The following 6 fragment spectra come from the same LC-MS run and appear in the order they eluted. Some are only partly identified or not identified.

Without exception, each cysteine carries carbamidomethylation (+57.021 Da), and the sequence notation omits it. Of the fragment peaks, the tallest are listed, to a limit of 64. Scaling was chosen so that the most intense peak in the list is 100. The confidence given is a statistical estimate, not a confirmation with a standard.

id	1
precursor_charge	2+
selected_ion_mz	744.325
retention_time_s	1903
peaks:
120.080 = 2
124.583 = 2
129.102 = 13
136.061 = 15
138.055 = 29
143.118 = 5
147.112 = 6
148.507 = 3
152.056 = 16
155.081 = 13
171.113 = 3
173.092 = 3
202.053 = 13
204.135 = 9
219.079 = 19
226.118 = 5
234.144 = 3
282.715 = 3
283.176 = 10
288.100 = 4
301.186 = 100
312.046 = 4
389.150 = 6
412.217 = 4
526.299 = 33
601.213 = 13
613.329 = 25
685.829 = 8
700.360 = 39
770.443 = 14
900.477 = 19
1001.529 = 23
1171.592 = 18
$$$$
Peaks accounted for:
  147.112 y1 +K
  204.135 y2 +G
  301.186 y3 +P
  526.299 y5 +PQ
  613.329 y6 +S
  700.360 y7 +S
  900.477 y9 +SI
  1001.529 y10 +T
  219.079 b2 +AM(+15.99)
  129.102 y1-H2O
  283.176 y3-H2O
  412.217 y4-NH3
  1171.592 y12-H3PO4
  155.081 b2-CH4SO
  288.100 b3-H3PO4
  389.150 b4-H3PO4
  226.118 int PQ
Likeliest peptide: AM(+15.99)S(+79.97)TTSISSPQPGK (0.95); or AM(+15.99)ST(+79.97)TSISSPQPGK (0.05)
Modified residues: oxidation on M2 and phosphorylation on S3 | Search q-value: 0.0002 | Protein match: Drebrin-like protein (DBNL, Q9UJU6)

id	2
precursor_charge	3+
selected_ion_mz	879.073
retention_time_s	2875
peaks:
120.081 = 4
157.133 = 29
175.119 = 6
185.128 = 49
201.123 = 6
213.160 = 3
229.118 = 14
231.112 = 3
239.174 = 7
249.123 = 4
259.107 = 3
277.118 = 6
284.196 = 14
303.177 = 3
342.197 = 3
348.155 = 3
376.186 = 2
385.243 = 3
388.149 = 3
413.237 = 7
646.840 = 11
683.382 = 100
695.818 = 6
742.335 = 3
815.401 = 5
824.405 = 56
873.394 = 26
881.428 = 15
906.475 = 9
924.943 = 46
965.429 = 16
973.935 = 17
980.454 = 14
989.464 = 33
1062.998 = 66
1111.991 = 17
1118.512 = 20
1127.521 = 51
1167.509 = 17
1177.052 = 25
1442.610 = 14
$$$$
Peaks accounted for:
  175.119 y1 +R
  303.177 y2 +Q
  683.382 y6
  342.197 y6++
  873.394 y15++
  973.935 y17++ +SN
  1111.991 y19++ +FE
  185.128 b2 +AL
  284.196 b3 +V
  413.237 b4 +E
  906.475 y9-H3PO4
  646.840 y12-H3PO4++
  824.405 y15-H3PO4++
  881.428 y16-H3PO4++
  924.943 y17-H3PO4++
  989.464 y18-H3PO4++
  1062.998 y19-H3PO4++
  1127.521 y20-H3PO4++
  1167.509 y20-H2O++
  1177.052 y21-H3PO4++
  157.133 a2
  385.243 a4
  201.123 int VE-CO
  213.160 int LV
  229.118 int VE
  249.123 int EF-CO
  259.107 int EF-H2O
  277.118 int EF
  376.186 int VEF
  742.335 int PEETRE
  120.081 immonium F
Likeliest peptide: ALVEFESNPEETREPGS(+79.97)PPSVQR (0.98)
Modified residues: phosphorylation on S17 | Protein match: Coiled-coil domain-containing protein 86 (CCDC86, Q9H6F5)

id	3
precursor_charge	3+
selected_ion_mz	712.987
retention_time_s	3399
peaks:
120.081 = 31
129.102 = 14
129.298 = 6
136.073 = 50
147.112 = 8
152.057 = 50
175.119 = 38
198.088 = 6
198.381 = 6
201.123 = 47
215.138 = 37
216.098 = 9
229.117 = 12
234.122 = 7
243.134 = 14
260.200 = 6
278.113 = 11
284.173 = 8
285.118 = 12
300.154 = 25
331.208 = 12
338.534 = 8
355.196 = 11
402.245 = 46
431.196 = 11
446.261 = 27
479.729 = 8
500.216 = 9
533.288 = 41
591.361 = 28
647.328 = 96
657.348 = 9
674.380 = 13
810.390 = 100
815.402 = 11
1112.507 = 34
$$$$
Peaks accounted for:
  175.119 y1 +R
  331.208 y3 +GV
  402.245 y4 +A
  533.288 y5 +M
  647.328 y6 +N
  810.390 y7 +Y
  1112.507 y10 +SSQ
  243.134 b2 +LE
  300.154 b3 +G
  431.196 b4 +M
  215.138 a2
  198.088 int SQ-H2O
  201.123 int LS
  216.098 int SQ
  278.113 int YN
  136.073 immonium Y
Likeliest peptide: LEGMLSQS(+79.97)VSSQYNMAGVR (0.55); or LEGMLS(+79.97)QSVSSQYNMAGVR (0.35); or LEGMLSQSVS(+79.97)SQYNMAGVR (0.05)
Protein match: Methylosome subunit pICln (CLNS1A, P54105)

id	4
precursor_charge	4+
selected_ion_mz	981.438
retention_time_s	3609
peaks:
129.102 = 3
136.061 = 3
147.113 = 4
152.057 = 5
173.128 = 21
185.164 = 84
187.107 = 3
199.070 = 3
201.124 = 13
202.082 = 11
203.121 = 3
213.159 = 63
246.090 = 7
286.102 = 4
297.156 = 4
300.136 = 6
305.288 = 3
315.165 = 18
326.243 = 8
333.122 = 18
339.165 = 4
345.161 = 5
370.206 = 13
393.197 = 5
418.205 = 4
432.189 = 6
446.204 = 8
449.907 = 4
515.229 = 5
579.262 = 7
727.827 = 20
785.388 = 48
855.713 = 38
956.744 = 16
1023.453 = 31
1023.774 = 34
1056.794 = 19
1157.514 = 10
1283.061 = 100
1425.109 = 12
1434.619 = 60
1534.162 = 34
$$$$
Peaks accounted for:
  147.113 y1 +K
  785.388 y6
  393.197 y6++
  515.229 y8++ +ED
  1157.514 y9 +Q
  579.262 y9++
  213.159 b2 +VI
  326.243 b3 +L
  129.102 y1-H2O
  727.827 y12-H3PO4++
  1283.061 y22-H3PO4++
  1434.619 y25-H3PO4++
  185.164 a2
  173.128 int LS-CO
  187.107 int VS
  201.124 int LS
  202.082 int SN
  246.090 int NM
  297.156 int LSN-H2O
  315.165 int LSN
  333.122 int SNM
  345.161 int NMV
  432.189 int SNMV
  446.204 int LSNM
Likeliest peptide: VILSNMVSISSEPFGHLVDDDDIS(+79.97)DQEDHRSEEK (0.90)
Modified residues: phosphorylation on S24 | Protein match: EARP and GARP complex-interacting protein 1 (EIPR1, Q53HC9)

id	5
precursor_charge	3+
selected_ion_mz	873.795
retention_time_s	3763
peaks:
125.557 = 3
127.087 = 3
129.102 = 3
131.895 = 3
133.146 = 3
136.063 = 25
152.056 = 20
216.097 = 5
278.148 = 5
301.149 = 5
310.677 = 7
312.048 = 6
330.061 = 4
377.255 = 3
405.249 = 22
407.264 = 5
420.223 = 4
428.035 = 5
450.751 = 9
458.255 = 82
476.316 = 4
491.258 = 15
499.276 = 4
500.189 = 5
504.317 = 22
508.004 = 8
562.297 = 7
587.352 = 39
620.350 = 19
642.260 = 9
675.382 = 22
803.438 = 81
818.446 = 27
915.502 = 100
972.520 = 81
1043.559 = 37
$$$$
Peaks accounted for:
  620.350 y6
  310.677 y6++
  818.446 y8 +PT
  915.502 y9 +P
  458.255 y9++
  972.520 y10 +G
  1043.559 y11 +A
  278.148 b3-H3PO4
  420.223 b5-H3PO4
  500.189 b5-H2O
  491.258 b6-H3PO4
  562.297 b7-H3PO4
  642.260 b7-H2O
  675.382 b8-H3PO4
  803.438 b10-H3PO4
  301.149 int TAAG
  405.249 int PPPL
  407.264 int PPLV
  504.317 int PPPLV
Likeliest peptide: T(+79.97)PPAAAALGAPPPLVTAAGPPTPPGPPR (0.90)
Modified residues: phosphorylation on T1 | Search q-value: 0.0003 | Protein match: Fibrosin-1-like protein (FBRSL1, Q9HCM7)

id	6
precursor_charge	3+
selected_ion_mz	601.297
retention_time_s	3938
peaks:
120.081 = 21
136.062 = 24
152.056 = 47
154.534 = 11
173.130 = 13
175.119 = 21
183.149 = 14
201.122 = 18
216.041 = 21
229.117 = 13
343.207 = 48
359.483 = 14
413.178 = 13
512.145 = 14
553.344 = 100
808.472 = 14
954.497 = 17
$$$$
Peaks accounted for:
  175.119 y1 +R
  343.207 y3 +PA
  553.344 y5 +PI
  229.117 b2 +VE
  201.122 a2
  120.081 immonium F
Likeliest peptide: VESLESLYFT(+79.97)PIPAR (0.40); or VESLESLY(+79.97)FTPIPAR (0.20); or VESLES(+79.97)LYFTPIPAR (0.20); or VES(+79.97)LESLYFTPIPAR (0.10)
Protein match: Nuclear mitotic apparatus protein 1 (NUMA1, Q14980)

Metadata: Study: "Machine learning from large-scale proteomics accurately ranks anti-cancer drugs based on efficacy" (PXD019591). The sample under study is from Homo sapiens. Conditions of this sample: material: cancer cell line. Digested with trypsin. Note that the instrument was Q Exactive Plus.